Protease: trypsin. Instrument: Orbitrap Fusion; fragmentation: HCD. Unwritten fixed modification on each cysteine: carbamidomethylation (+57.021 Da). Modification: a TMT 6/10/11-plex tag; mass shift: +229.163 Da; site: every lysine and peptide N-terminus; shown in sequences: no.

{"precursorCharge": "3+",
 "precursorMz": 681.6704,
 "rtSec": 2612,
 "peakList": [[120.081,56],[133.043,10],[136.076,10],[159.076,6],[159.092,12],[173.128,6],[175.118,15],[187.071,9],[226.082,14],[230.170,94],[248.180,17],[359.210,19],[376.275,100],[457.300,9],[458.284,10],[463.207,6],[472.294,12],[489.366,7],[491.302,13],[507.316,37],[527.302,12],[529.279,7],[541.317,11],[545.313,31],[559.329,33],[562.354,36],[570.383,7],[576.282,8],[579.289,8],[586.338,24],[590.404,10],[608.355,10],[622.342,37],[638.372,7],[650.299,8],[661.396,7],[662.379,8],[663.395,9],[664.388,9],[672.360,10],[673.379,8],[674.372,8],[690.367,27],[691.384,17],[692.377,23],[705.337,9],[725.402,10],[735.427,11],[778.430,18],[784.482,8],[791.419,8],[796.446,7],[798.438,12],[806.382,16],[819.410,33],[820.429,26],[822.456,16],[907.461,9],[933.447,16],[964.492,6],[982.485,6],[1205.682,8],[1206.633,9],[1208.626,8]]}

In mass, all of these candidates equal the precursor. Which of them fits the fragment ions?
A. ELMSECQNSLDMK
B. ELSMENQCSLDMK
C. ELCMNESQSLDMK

B = ELSMENQCSLDMK.

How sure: confident
Annotated peaks:
ion	m/z
y1	376.275
y2	507.316
y3	622.342
y4	735.427
y5	822.456
y6	982.485
b1	359.210
b2	472.294
b3	559.329
b4	690.367
b5	819.410
b6	933.447
b3-H2O	541.317
b4-H2O	672.360
a5	791.419
immonium C(cam)	133.043
tag ion	230.170